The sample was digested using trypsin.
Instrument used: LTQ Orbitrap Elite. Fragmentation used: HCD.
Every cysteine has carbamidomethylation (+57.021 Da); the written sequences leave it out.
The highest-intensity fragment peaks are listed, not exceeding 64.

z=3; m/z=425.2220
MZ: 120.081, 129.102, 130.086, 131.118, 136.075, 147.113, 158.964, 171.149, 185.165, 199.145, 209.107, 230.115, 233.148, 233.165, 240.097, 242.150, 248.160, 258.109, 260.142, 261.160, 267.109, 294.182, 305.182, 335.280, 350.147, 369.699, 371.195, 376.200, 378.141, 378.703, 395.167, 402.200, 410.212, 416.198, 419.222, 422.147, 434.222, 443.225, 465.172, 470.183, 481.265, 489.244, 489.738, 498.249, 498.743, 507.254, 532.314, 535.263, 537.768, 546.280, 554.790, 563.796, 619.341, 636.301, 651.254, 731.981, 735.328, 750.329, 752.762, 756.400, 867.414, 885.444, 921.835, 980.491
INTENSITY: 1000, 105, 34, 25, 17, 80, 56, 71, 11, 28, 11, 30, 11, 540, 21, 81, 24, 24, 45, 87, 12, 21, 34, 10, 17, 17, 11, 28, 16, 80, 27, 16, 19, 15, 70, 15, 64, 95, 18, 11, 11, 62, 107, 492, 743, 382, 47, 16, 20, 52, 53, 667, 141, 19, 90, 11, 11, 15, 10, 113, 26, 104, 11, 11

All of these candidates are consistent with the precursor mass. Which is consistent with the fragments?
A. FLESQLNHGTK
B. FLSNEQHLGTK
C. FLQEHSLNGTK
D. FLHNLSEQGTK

Answer: C

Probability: 99%
Peak identities: y1 = 147.113 | y2 = 248.160 | y3 = 305.182 | y4 = 419.222 | y5 = 532.314 | y6 = 619.341 | y7 = 756.400 | y7++ = 378.703 | y8 = 885.444 | y8++ = 443.225 | y9++ = 507.254 | y10++ = 563.796 | y10+++ = 376.200 | b2 = 261.160 | y1-H2O = 129.102 | y1-NH3 = 130.086 | y4-NH3 = 402.200 | y7-H2O++ = 369.699 | y8-H2O++ = 434.222 | y9-H2O++ = 498.249 | y9-NH3++ = 498.743 | y10-H2O++ = 554.790 | a2 = 233.165 | int QE-CO = 230.115 | int QE-H2O = 240.097 | int LQ = 242.150 | int QE = 258.109 | int EH = 267.109 | int LQE = 371.195 | int QEH = 395.167 | imm(F) = 120.081